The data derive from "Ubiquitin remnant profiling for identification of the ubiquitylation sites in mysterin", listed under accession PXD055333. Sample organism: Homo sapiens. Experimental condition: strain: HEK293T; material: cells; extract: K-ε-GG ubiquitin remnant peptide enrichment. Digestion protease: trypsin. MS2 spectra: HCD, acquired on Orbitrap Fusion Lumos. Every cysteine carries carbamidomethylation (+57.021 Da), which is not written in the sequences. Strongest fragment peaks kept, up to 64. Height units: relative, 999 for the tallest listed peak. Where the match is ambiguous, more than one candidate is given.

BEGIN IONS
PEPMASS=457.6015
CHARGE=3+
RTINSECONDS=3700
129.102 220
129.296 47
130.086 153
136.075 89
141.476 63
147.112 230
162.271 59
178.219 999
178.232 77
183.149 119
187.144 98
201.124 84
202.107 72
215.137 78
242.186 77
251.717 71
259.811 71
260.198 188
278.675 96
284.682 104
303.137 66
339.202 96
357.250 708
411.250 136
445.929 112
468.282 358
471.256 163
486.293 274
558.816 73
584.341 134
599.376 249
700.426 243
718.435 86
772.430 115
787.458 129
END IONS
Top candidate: IK[GG]DLSTIEPLK (75%) or LK[GG]DISTLEPLK (25%)
Peak identities for the first candidate: y3 357.250, y4-18 468.282, y4 486.293, y5 599.376, y6 700.426, y1 147.112, y1-18 129.102, y2 260.198, b3 471.256, y1-17 130.086, b4 584.341, y7 787.458, b2-17 339.202, internal LS 201.124, y2-18 242.186